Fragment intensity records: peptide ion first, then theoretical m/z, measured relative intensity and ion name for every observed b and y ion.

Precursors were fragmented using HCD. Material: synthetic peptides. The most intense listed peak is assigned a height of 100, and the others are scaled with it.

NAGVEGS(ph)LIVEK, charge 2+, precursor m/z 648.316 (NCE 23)
(147.113, 21%) <y(1)>
(186.087, 82%) <b(2)>
(243.109, 41%) <b(3)>
(276.155, 18%) <y(2)>
(342.177, 62%) <b(4)>
(375.224, 32%) <y(3)>
(471.220, 21%) <b(5)>
(488.308, 12%) <y(4)>
(555.776, 12%) <y(10) 2+>
(591.294, 33%) <y(11) 2+>
(825.412, 38%) <y(7)>
(921.408, 7%) <b(9)>
(954.454, 64%) <y(8)>
(1053.523, 27%) <y(9)>
(1110.544, 100%) <y(10)>

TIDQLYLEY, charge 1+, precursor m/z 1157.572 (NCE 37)
(182.081, 4%) <y(1)>
(215.139, 100%) <b(2)>
(330.166, 43%) <b(3)>
(458.225, 35%) <b(4)>
(571.309, 19%) <b(5)>
(734.372, 3%) <b(6)>

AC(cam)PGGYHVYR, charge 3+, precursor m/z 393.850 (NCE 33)
(175.119, 37%) <y(1)>
(232.075, 31%) <b(2)>
(287.658, 43%) <y(4) 2+>
(338.182, 37%) <y(2)>
(369.190, 11%) <y(5) 2+>
(397.701, 15%) <y(6) 2+>
(426.212, 63%) <y(7) 2+>
(437.251, 55%) <y(3)>
(474.738, 66%) <y(8) 2+>
(574.310, 59%) <y(4)>
(737.373, 11%) <y(5)>
(794.394, 27%) <y(6)>
(851.416, 100%) <y(7)>